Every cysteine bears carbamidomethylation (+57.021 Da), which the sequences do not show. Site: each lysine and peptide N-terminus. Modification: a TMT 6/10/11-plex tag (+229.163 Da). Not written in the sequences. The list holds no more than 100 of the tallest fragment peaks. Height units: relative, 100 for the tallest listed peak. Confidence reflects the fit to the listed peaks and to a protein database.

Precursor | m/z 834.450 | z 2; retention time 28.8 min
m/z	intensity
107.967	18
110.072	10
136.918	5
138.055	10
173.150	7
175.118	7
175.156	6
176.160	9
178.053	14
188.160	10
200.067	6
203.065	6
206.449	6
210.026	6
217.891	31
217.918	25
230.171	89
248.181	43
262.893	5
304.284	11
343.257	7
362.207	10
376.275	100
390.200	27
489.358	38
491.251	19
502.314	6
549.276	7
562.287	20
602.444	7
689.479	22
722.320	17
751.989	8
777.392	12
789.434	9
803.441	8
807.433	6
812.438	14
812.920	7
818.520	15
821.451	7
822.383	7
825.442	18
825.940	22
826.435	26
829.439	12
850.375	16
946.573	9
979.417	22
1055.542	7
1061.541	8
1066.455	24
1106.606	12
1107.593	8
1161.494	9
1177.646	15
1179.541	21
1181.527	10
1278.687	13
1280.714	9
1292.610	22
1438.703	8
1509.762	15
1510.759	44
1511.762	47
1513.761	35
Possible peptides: {"CTACQESIIK": "99%"}
Elemental formula: C64[13C]8H124N16[15N]2O22S2 | Calculated monoisotopic mass: 1666.8788 Da | Protein match: TNF receptor-associated factor (Traf3, A0A0G2K7X2) | Position in protein: 130-139 | Protein's organism: Rattus norvegicus
What each peak is: 230.171 -> cleaved tag, 362.207 -> a1, 376.275 -> y1, 390.200 -> b1, 489.358 -> y2, 491.251 -> b2, 562.287 -> b3, 602.444 -> y3, 689.479 -> y4, 722.320 -> b4, 818.520 -> y5, 822.383 -> a5, 825.442 -> prec-H2O++, 825.940 -> prec-NH3++, 826.435 -> prec-NH3++ 13C, 850.375 -> b5, 946.573 -> y6, 979.417 -> b6, 1066.455 -> b7, 1106.606 -> y7, 1177.646 -> y8, 1179.541 -> b8, 1278.687 -> y9, 1292.610 -> b9

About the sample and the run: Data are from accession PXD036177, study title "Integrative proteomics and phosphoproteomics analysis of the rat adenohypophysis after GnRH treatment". The sample material stems from Rattus norvegicus. The sample: material: adenohypophysis; multiplexed conditions: negative control and GnRH (gonadorelin) treated. For digestion, trypsin was used. Spectra from Q Exactive HF, fragmentation method HCD.